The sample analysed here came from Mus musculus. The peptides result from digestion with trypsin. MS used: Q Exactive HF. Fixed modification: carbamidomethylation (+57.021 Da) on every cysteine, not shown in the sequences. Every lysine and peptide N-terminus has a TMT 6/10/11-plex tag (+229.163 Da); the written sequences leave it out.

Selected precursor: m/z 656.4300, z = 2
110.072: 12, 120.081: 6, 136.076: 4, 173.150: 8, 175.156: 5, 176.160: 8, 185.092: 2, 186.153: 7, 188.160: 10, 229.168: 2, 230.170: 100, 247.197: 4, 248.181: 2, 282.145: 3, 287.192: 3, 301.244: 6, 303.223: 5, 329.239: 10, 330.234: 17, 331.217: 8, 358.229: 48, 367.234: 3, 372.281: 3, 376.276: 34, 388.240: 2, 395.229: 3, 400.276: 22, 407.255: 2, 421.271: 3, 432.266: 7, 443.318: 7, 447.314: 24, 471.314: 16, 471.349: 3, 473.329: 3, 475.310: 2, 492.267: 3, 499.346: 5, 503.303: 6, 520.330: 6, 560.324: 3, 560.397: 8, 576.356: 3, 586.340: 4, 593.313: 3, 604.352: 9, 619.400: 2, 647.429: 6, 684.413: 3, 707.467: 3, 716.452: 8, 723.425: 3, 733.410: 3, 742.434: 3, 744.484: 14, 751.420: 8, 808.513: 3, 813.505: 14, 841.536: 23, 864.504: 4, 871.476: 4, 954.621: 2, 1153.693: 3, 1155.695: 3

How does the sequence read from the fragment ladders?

For the precursor at m/z 656.4300 in charge state 2+, the neutral mass is 1310.845 Da.

y series from the C-terminal end, starting value H2O + H+ (19.018):
y1 376.276: +357.258 = K(+229.16)
y2 447.314: +71.038 = A
y3 560.397: +113.083 = L/I
y4 647.429: +87.032 = S
y5 744.484: +97.055 = P
y6 841.536: +97.052 = P
y7 954.621: +113.085 = L/I
MH+ minus the last y ion: 357.23 = Q with the terminal +229.16

Stepping through the b ions from the N-terminus, beginning from a proton (1.007):
b1 358.229: +357.222 = Q with the terminal +229.16
b2 471.314: +113.085 = L/I

The matched peptide is QLPPSIAK, calculated mass 1310.833 Da. These steps cannot tell L from I.

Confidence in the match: 90%
Marked peaks:
  230.170 whole tag
  282.145 internal PPS
  330.234 a1
  358.229 b1
  376.276 y1
  395.229 internal LPPS
  421.271 y6++
  443.318 a2
  447.314 y2
  471.314 b2
  560.397 y3
  647.429 y4
  744.484 y5
  841.536 y6
  954.621 y7